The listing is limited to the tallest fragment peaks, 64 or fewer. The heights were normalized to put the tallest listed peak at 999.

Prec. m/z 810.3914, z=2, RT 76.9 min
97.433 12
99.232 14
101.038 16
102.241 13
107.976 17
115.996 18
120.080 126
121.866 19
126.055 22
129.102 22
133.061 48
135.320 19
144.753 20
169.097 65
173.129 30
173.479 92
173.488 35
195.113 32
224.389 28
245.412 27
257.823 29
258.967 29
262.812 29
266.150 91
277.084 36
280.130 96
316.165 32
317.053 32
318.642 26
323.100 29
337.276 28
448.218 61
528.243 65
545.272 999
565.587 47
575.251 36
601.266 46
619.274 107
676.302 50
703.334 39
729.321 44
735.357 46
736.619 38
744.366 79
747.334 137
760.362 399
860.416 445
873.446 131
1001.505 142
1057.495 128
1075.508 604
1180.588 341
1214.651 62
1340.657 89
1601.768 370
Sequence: ATM[+15.9949]EGIGAIGGTPPAFN - 99%
Theoretical neutral mass: 1618.7661 Da; Bonds covered: 9 of 16; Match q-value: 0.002; Protein match: Non-POU domain-containing octamer-binding protein (NONO, Q15233); Protein positions: 439-455; Taxon: Homo sapiens; Observed mass: 1618.768 Da; Order not fixed by the main ion series: A1-I6, G11-T12, P14-A15
Explained peaks: {"immonium F": 120.080, "y1": 133.061, "internal-PA": 169.097, "internal-PP": 195.113, "internal-PPA": 266.150, "internal-M[+15.9949]E": 277.084, "y2": 280.130, "internal-PAF": 316.165, "y4": 448.218, "y5-NH3": 528.243, "y5": 545.272, "b6-H2O": 601.266, "b6": 619.274, "b7": 676.302, "y7": 703.334, "b8-H2O": 729.321, "b8": 747.334, "y8": 760.362, "b9": 860.416, "y9": 873.446, "y11": 1001.505, "b12-H2O": 1057.495, "b12": 1075.508, "b15": 1340.657}

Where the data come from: Source species: Homo sapiens. The peptides under study were measured in the absence of a protease digestion step. Acquisition was done on Orbitrap Fusion.